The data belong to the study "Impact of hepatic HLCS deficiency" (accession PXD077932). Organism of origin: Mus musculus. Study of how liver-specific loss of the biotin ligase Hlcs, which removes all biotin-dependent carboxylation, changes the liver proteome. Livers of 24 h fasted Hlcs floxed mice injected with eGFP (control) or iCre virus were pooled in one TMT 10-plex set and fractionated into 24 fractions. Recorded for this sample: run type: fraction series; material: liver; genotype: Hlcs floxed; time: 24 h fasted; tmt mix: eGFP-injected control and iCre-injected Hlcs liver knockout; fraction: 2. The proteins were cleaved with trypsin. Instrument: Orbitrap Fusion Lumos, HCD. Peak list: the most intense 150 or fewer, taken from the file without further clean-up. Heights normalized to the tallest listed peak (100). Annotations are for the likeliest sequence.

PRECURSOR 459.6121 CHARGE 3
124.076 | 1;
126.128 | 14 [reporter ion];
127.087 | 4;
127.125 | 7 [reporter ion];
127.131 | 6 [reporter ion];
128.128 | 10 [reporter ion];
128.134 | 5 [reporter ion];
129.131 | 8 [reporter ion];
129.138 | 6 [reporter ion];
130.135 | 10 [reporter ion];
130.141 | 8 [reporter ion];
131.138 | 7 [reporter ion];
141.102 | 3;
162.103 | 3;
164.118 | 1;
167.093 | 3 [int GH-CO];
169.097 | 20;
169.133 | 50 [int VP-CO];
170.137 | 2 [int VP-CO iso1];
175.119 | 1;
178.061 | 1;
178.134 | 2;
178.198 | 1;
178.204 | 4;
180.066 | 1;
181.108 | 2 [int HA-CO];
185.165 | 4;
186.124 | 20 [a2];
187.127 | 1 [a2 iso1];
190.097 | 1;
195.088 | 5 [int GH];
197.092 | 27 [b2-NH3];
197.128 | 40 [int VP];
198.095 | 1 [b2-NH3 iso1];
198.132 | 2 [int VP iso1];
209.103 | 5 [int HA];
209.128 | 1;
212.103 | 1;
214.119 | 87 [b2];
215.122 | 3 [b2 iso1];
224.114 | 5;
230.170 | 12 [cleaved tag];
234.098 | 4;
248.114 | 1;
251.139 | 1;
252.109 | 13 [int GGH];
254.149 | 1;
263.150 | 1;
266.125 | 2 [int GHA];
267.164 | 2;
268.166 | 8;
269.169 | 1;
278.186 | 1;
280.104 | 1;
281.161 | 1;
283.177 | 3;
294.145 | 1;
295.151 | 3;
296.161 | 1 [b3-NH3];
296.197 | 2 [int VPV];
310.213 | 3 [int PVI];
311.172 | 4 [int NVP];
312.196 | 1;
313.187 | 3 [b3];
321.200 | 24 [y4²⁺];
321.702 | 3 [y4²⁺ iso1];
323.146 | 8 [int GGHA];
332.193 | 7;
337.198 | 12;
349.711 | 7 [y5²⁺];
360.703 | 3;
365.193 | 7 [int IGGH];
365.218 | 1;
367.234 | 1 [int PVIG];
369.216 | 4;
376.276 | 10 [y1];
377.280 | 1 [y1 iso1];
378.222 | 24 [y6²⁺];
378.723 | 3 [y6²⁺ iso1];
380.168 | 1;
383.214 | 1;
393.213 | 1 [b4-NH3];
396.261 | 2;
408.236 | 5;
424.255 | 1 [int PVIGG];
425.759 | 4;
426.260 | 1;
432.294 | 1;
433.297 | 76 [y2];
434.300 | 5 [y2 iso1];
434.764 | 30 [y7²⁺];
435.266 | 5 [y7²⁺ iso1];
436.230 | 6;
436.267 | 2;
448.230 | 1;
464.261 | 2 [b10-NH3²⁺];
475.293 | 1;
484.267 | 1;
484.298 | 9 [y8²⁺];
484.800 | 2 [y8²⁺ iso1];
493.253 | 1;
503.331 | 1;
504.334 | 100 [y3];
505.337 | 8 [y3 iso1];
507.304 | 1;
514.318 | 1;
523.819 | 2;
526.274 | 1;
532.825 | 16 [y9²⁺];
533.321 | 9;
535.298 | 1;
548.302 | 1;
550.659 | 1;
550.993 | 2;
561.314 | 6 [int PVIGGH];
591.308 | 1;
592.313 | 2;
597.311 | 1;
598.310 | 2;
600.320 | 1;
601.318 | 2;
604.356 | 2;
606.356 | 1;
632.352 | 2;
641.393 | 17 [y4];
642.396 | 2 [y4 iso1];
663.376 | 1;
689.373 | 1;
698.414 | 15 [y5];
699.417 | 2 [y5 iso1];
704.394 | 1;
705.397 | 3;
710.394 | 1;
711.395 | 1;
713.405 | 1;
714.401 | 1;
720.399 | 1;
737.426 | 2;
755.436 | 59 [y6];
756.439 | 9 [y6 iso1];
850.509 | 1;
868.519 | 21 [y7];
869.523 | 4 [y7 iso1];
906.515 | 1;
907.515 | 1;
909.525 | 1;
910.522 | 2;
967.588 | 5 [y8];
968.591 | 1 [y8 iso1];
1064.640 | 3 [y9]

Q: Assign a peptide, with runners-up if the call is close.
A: {"VNVPVIGGHAGK[TMT6plex]": "very high"}

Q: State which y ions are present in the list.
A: y1, y2, y3, y4, y5, y6, y7, y8 and y9.

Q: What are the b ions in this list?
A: b2 and b3.